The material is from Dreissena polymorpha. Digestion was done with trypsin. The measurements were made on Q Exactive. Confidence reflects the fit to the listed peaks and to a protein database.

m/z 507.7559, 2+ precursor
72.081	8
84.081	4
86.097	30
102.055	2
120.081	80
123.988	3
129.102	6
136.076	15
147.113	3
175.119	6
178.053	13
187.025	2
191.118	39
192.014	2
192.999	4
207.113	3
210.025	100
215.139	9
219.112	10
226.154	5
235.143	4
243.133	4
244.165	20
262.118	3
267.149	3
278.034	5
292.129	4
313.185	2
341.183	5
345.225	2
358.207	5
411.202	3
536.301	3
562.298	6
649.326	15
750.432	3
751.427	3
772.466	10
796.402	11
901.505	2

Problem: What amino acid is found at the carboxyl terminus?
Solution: Lysine [K].

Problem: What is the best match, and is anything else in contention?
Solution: AFFSGFNPK [confident]

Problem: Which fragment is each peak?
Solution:
  147.113 y1
  244.165 y2
  358.207 y3
  562.298 y5
  649.326 y6
  796.402 y7
  219.112 b2
  129.102 y1-H2O
  226.154 y2-H2O
  341.183 y3-NH3
  191.118 a2
  262.118 internal-FN
  292.129 internal-FSG
  84.081 immonium K-NH3
  120.081 immonium F

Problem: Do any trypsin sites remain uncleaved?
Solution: No missed cleavages.

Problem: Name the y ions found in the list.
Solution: y1, y2, y3, y5, y6 and y7.